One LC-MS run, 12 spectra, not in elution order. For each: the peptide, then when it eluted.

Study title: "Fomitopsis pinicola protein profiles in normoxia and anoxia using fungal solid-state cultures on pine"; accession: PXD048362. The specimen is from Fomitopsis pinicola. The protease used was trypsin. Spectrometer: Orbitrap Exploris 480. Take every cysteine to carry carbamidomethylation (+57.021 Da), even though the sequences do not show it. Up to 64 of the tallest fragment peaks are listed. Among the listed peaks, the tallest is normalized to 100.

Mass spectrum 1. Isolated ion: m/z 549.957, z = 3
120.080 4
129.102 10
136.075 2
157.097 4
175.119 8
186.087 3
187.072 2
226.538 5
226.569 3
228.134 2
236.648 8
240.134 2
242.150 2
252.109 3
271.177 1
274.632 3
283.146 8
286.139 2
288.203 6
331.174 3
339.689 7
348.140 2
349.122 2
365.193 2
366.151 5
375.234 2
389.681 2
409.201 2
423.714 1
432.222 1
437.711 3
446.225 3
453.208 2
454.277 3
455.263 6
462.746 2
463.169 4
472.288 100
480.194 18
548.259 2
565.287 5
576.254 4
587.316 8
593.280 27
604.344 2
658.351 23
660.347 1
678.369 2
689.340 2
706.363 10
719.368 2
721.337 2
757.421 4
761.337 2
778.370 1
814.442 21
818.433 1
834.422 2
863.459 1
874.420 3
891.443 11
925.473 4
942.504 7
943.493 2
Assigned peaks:
* 175.119 = y1 +R
* 288.203 = y2 +L
* 375.234 = y3 +S
* 472.288 = y4 +P
* 236.648 = y4++
* 587.316 = y5 +D
* 658.351 = y6 +A
* 757.421 = y7 +V
* 814.442 = y8 +G
* 942.504 = y9 +Q
* 366.151 = b3 +NNH
* 480.194 = b4 +N
* 593.280 = b5 +I
* 706.363 = b6 +L
* 834.422 = b7 +Q
* 891.443 = b8 +G
* 446.225 = b8++
* 271.177 = y2-NH3
* 454.277 = y4-H2O
* 455.263 = y4-NH3
* 228.134 = y4-NH3++
* 925.473 = y9-NH3
* 462.746 = y9-H2O++
* 348.140 = b3-H2O
* 349.122 = b3-NH3
* 463.169 = b4-NH3
* 576.254 = b5-NH3
* 689.340 = b6-NH3
* 409.201 = b7-NH3++
* 874.420 = b8-NH3
* 437.711 = b8-NH3++
* 565.287 = a5
* 678.369 = a6
* 129.102 = internal-GV-CO
* 157.097 = internal-GV
* 186.087 = internal-QG
* 187.072 = internal-AD
* 242.150 = internal-LQ
* 252.109 = internal-NH
* 286.139 = internal-VAD
* 365.193 = internal-HNI
Rank 1: NNHNILQGVADPSLR, probability 99%
Elution time: 46.3 minutes

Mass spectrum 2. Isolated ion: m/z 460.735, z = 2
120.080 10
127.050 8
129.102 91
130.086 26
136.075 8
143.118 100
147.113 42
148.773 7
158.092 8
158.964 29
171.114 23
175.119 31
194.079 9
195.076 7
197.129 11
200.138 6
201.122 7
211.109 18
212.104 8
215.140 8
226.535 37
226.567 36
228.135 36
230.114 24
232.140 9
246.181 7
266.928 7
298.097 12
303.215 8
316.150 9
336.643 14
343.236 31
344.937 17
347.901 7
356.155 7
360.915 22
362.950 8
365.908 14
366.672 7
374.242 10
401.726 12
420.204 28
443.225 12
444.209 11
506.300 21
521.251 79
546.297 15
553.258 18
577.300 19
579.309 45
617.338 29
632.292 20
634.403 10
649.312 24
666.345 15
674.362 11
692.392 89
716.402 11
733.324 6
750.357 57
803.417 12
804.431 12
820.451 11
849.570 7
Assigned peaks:
* 175.119 = y1 +R
* 232.140 = y2 +G
* 420.204 = y4 +GM
* 521.251 = y5 +T
* 649.312 = y6 +Q
* 750.357 = y7 +T
* 171.114 = b2 +GI
* 158.092 = y1-NH3
* 632.292 = y6-NH3
* 316.150 = y6-H2O++
* 733.324 = y7-NH3
* 143.118 = a2
Rank 1: GITQTGMGR, probability 99%
Another precursor seems to contribute: HCVVGIVANEKR [z=3] - b2 298.097, y2 303.215, y4 546.297, b5 553.258, y5 617.338, b6 666.345, y6 716.402
Elution time: 17.9 minutes

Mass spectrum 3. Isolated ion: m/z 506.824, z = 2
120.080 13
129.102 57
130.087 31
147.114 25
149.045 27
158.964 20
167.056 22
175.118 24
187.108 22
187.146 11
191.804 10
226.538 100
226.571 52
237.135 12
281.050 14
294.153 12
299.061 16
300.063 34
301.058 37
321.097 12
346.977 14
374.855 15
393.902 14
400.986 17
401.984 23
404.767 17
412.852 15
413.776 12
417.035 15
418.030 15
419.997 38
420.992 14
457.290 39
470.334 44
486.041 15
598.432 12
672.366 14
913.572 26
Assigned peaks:
* 147.114 = y1 +K
* 470.334 = y4 +PLL
* 598.432 = y5 +K
* 413.776 = y7++ +EV
* 913.572 = y8 +S
* 457.290 = y8++
* 187.108 = b2 +VS
* 129.102 = y1-H2O
* 130.087 = y1-NH3
* 404.767 = y7-H2O++
Rank 1: VSEVKPLLK, probability 99%
Elution time: 22.2 minutes

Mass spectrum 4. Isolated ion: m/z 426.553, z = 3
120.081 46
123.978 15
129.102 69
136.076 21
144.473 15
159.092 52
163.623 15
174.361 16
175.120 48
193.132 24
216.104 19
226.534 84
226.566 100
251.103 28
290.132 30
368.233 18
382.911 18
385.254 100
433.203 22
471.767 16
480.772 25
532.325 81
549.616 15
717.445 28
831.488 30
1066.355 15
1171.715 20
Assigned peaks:
* 175.120 = y1 +R
* 385.254 = y3 +PI
* 193.132 = y3++
* 532.325 = y4 +F
* 717.445 = y6 +GK
* 831.488 = y7 +N
* 480.772 = y8++ +E
* 368.233 = y3-NH3
* 471.767 = y8-H2O++
* 290.132 = a2
* 120.081 = F immonium
* 159.092 = W immonium
Rank 1: MWENGKFPIR, probability 99%
Elution time: 44.6 minutes

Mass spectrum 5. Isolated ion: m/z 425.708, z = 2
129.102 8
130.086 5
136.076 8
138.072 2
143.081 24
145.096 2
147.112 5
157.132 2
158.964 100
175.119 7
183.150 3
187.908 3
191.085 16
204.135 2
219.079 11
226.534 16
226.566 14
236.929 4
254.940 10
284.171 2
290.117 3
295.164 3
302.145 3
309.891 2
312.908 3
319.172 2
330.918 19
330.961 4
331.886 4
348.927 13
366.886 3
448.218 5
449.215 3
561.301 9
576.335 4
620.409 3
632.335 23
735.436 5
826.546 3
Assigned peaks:
* 175.119 = y1 +R
* 319.172 = y3 +SG
* 448.218 = y4 +E
* 561.301 = y5 +L
* 632.335 = y6 +A
* 219.079 = b2 +SM
* 290.117 = b3 +A
* 302.145 = y3-NH3
* 191.085 = a2
Rank 1: SMALESGR, probability 99%
Elution time: 18.7 minutes

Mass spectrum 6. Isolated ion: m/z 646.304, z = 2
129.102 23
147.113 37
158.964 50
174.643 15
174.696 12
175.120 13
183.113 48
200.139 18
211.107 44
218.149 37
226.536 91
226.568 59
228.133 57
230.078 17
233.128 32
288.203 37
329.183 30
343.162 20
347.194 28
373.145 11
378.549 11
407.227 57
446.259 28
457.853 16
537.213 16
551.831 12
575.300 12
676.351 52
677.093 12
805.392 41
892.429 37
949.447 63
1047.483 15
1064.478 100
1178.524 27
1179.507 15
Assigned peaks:
* 147.113 = y1 +K
* 218.149 = y2 +A
* 347.194 = y3 +E
* 446.259 = y4 +V
* 575.300 = y5 +E
* 676.351 = y6 +T
* 805.392 = y7 +E
* 892.429 = y8 +S
* 949.447 = y9 +G
* 1064.478 = y10 +D
* 1178.524 = y11 +N
* 228.133 = b2 +LN
* 343.162 = b3 +D
* 129.102 = y1-H2O
* 329.183 = y3-H2O
* 211.107 = b2-NH3
* 200.139 = a2
* 230.078 = internal-ND
Rank 1: LNDGSETEVEAK, probability 99%
Elution time: 17.2 minutes

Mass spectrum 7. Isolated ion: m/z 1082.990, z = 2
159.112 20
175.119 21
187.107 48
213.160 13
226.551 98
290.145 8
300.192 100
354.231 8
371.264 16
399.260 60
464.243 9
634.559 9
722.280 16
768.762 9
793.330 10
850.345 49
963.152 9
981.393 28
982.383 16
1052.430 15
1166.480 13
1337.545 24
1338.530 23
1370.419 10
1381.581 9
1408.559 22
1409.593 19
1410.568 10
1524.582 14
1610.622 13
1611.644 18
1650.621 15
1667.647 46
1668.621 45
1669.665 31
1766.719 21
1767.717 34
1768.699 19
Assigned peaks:
* 175.119 = y1 +R
* 290.145 = y2 +D
* 722.280 = y6
* 793.330 = y7 +A
* 850.345 = y8 +G
* 981.393 = y9 +M
* 1052.430 = y10 +A
* 1166.480 = y11 +N
* 1337.545 = y13 +GN
* 1408.559 = y14 +A
* 1610.622 = y16 +SD
* 1667.647 = y17 +G
* 1766.719 = y18 +V
* 187.107 = b2 +SV
* 300.192 = b3 +L
* 399.260 = b4 +V
* 1650.621 = y17-NH3
* 159.112 = a2
* 371.264 = a4
* 213.160 = internal-VL
* 1767.717 = y18 isotope
Rank 1: SVLVVGSDAGNNAMGANGCTDR, probability 99%
Elution time: 47.1 minutes

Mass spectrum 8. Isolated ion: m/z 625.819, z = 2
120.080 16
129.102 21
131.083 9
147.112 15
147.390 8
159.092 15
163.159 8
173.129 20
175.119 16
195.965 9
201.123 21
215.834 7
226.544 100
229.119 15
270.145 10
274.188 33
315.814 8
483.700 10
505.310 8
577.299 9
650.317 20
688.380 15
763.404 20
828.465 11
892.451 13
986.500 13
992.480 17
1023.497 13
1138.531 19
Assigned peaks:
* 147.112 = y1 +K
* 650.317 = y5
* 763.404 = y6 +I
* 892.451 = y7 +E
* 201.123 = b2 +LS
* 129.102 = y1-H2O
* 270.145 = b3-H2O
* 173.129 = a2
Rank 1: LSSAEIEQM[Oxidation]VK, probability 99%
Elution time: 57.8 minutes

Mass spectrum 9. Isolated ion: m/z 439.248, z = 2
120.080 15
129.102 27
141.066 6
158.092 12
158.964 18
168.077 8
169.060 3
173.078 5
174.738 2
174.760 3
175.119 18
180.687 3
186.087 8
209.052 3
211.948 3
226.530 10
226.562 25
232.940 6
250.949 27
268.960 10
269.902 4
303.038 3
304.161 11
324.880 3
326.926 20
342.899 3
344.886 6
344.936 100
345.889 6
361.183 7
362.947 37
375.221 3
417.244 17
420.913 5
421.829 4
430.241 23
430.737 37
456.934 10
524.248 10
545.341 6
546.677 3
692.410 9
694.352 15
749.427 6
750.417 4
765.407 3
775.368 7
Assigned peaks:
* 175.119 = y1 +R
* 304.161 = y2 +E
* 417.244 = y3 +I
* 545.341 = y4 +K
* 692.410 = y5 +F
* 749.427 = y6 +G
* 375.221 = y6++
* 186.087 = b2 +QG
* 168.077 = b2-H2O
* 169.060 = b2-NH3
* 158.092 = a2
* 430.241 = prec-H2O++
* 430.737 = prec-NH3++
* 120.080 = F immonium
Rank 1: QGFKIER, probability 99%
Elution time: 18.8 minutes

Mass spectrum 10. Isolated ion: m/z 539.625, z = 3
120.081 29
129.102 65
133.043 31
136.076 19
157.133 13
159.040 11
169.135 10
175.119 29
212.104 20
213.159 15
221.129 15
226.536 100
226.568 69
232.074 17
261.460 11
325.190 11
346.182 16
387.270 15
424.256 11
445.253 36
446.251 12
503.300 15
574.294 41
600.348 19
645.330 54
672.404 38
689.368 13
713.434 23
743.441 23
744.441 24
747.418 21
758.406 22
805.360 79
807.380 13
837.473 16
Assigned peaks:
* 175.119 = y1 +R
* 346.182 = y3 +GN
* 445.253 = y4 +V
* 574.294 = y5 +E
* 645.330 = y6 +A
* 805.360 = y7 +C
* 600.348 = b5
* 713.434 = b6 +I
* 424.256 = internal-PNIV
* 120.081 = F immonium
* 133.043 = C(cam) immonium
Rank 1: IKFPNIVCAEVGNR, probability 99%
Another precursor seems to contribute: LATKDAGTIAGLDVLR [z=3] - y3 387.270, y6 672.404, y7 743.441, b8 758.406
Elution time: 59.5 minutes

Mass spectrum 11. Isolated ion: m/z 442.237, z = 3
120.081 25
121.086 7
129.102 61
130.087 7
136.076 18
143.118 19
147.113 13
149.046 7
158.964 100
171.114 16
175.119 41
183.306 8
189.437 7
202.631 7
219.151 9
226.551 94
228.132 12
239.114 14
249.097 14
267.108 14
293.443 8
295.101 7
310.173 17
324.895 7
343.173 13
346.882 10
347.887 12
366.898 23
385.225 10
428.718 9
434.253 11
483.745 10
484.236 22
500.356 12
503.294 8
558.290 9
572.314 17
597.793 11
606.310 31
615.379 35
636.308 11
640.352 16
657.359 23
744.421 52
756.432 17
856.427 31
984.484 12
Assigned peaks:
* 175.119 = y1 +R
* 503.294 = y4 +QSL
* 640.352 = y5 +H
* 856.427 = y7 +SE
* 428.718 = y7++
* 984.484 = y8 +Q
* 606.310 = y11++ +GGL
* 171.114 = b2 +LG
* 228.132 = b3 +G
* 483.745 = y8-H2O++
* 484.236 = y8-NH3++
* 597.793 = y11-NH3++
* 143.118 = a2
Rank 1: LGGLQSEHQSLR, probability 99%
Elution time: 20.3 minutes

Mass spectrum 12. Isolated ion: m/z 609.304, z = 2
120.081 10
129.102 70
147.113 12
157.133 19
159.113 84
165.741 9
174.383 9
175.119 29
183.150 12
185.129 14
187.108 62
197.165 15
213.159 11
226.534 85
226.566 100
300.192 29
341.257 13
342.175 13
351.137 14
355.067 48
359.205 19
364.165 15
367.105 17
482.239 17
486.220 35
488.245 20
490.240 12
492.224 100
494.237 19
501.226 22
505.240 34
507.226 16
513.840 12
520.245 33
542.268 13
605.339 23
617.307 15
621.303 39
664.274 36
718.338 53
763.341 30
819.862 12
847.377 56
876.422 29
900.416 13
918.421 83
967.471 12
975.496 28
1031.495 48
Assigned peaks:
* 175.119 = y1 +R
* 359.205 = y3 +PS
* 488.245 = y4 +E
* 718.338 = y6 +TE
* 847.377 = y7 +E
* 918.421 = y8 +A
* 1031.495 = y9 +I
* 187.108 = b2 +SV
* 300.192 = b3 +I
* 342.175 = y3-NH3
* 900.416 = y8-H2O
* 159.113 = a2
Rank 1: SVIAETEEPSR, probability 99%
Another precursor seems to contribute: KLVIVGDGACGK [z=2] - y1 147.113, b3 341.257, y3 364.165, y5 492.224, y7 664.274, y8 763.341, y9 876.422, y10 975.496
Elution time: 23.4 minutes